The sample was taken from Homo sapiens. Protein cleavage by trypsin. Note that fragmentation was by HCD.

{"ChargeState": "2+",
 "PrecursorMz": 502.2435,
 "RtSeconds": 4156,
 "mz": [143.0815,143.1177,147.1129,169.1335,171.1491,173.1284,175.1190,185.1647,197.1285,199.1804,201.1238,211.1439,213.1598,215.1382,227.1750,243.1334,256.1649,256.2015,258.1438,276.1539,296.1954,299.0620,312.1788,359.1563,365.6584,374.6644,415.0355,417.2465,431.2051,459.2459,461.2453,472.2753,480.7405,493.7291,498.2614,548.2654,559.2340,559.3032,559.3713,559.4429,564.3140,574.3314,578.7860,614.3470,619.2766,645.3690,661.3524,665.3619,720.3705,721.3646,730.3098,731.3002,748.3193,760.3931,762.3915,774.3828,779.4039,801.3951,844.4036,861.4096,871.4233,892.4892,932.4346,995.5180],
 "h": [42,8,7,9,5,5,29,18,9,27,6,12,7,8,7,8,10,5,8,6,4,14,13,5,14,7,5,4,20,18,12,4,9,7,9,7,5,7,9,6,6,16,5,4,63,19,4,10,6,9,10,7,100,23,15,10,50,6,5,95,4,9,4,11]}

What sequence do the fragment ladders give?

Precursor m/z 502.2435 at 2+ works out to 1002.472 Da neutral mass.

y ladder (C-terminus first), start = water + proton (19.018):
y1 175.1190: +156.1012 = R
y2 312.1788: +137.0598 = H
y3 459.2459: +147.0671 = F
y4 619.2766: +160.0307 = C(+57.02)
y5 748.3193: +129.0427 = E
y6 861.4096: +113.0903 = L/I
Gap from the last y ion to MH+: 142.07 = maybe A + A

From a start of one proton (1.007), the b ions read from the N-terminal end:
b? 143.0815: +142.0742 = maybe A + A
b? 256.1649: +113.0834 = L/I

Together the steps give [142.0742 Da]LEC(+57.02)FHR, with each open stretch written as its mass. Any L could be I.

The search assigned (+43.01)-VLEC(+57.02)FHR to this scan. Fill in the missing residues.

(+43.01)-V accounts for the 142.0742 gap (calc. 142.074).
Peptide mass: 1002.471 Da (calculated).

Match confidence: near certain, 99%
Ion assignments: y1 = 175.1190, y2 = 312.1788, y3 = 459.2459, y4 = 619.2766, y5 = 748.3193, y5^2 = 374.6644, y6 = 861.4096, y6^2 = 431.2051, b1 = 143.0815, b2 = 256.1649, y5-18 = 730.3098, y5-17 = 731.3002, y5-18^2 = 365.6584, precursor-17^2 = 493.7291, internal-LE-28 = 215.1382, internal-LE = 243.1334